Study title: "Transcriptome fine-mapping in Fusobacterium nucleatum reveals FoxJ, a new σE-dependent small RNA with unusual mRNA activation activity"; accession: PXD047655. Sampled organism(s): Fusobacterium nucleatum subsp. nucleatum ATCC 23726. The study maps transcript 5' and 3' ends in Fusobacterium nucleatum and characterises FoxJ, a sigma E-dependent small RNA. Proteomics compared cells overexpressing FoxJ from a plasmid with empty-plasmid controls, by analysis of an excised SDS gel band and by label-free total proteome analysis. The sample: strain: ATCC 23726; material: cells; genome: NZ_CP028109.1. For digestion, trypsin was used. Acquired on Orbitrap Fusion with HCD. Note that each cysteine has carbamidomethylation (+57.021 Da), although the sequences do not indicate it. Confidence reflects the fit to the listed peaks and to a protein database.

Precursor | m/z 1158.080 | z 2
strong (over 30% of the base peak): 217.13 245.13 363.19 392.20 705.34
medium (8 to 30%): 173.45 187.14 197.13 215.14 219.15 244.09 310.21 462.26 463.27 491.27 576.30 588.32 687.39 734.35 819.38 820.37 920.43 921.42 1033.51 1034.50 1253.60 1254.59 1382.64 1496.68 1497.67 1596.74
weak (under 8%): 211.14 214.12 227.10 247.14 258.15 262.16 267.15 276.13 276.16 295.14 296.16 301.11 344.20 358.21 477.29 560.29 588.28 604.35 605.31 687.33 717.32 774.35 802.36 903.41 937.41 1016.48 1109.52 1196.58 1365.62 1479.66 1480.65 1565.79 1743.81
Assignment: LTIPFFVN(deam)EGYLTNENVSEK
Match confidence: 95%
Explained intensity: 53%
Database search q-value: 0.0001
Measured neutral mass: 2314.145 Da
Fragment annotation:
187.14  a2
197.13  b2-H2O
215.14  b2
258.15  y2-H2O
276.16  y2
310.21  b3-H2O
358.21  int(IPF)
363.19  y3
392.20  int(PFF)
462.26  y4
491.27  int(PFFV)
576.30  y5
687.33  y6-H2O
705.34  y6
802.36  y7-NH3
819.38  y7
903.41  y8-NH3
920.43  y8
1016.48  y9-NH3
1033.51  y9
1196.58  y10
1253.60  y11
1254.59  y11 isotope
1365.62  y12-NH3
1382.64  y12
1479.66  y13-H2O
1480.65  y13-NH3
1497.67  y13
1596.74  y14
1743.81  y15